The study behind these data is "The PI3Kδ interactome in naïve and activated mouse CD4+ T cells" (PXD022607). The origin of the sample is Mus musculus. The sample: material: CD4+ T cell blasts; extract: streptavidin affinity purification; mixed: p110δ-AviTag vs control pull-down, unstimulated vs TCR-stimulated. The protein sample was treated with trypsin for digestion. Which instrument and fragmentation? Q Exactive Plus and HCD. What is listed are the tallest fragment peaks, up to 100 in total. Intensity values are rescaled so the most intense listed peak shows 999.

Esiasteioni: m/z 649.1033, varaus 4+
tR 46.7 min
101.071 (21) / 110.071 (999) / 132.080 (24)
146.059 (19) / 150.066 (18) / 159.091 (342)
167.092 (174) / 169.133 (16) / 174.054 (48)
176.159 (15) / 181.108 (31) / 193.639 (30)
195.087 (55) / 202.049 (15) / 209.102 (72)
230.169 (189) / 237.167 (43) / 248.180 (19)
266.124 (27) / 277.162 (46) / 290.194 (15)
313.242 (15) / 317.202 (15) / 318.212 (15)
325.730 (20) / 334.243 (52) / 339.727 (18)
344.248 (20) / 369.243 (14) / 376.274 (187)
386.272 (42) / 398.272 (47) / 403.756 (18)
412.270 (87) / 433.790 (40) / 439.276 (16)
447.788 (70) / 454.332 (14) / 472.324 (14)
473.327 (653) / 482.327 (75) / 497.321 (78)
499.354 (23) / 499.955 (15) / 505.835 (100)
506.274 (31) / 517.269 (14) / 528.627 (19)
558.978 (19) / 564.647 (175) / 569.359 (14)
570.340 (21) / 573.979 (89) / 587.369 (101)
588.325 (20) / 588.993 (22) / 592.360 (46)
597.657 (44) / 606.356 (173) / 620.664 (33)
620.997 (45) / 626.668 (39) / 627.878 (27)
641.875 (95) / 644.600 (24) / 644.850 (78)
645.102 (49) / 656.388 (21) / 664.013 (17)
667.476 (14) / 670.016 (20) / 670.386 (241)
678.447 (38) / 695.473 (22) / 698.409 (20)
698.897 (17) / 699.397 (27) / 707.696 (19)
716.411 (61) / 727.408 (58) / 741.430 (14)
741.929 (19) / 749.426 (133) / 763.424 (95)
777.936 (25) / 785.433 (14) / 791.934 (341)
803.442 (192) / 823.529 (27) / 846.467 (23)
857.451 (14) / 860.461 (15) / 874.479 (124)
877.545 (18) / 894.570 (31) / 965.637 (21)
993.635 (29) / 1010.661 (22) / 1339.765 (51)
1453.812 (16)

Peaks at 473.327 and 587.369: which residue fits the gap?
Delta = 114.042; match: asparagine (N) (residue mass 114.043).

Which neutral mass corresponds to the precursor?
2592.384 Da, obtained as 4 × (m/z − 1.00728).

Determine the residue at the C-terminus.
K = lysine.

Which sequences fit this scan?
[+229.1629]-RIPVQAVW[+31.9898]AGWGHASENPK[+229.1629]
Probability: 90%
Other contenders: -

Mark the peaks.
110.071 imm H
473.327 y2
159.091 imm W
791.934 b12++
670.386 b10++
803.442 y5
230.169 whole tag
376.274 y1
167.092 int(GH-CO)
606.356 b8++
874.479 y6
587.369 y3
641.875 b9++
763.424 b11++
573.979 b13+++
412.270 b5++
644.850 precursor-NH3++++
497.321 b7++
482.327 b2-NH3
209.102 int(HA)
447.788 b6++
716.411 y4
195.087 int(GH)
1339.765 b10
645.102 precursor-NH3++++ M+1
597.657 b14+++
237.167 y2++
386.272 b1
626.668 b15+++
678.447 b4-NH3
894.570 b6
181.108 int(HA-CO)
506.274 y7++
193.639 b1++
993.635 b7
823.529 b5
266.124 int(GHA)
644.600 precursor-H2O++++
499.354 b2
695.473 b4
965.637 a7
570.340 y3-NH3
101.071 imm Q
707.696 b17+++
877.545 b6-NH3
339.727 b4-NH3++
403.756 b5-NH3++
439.276 b6-NH3++
290.194 b3-NH3++
860.461 b13++
785.433 y5-H2O
857.451 y6-NH3
569.359 y3-H2O
667.476 a4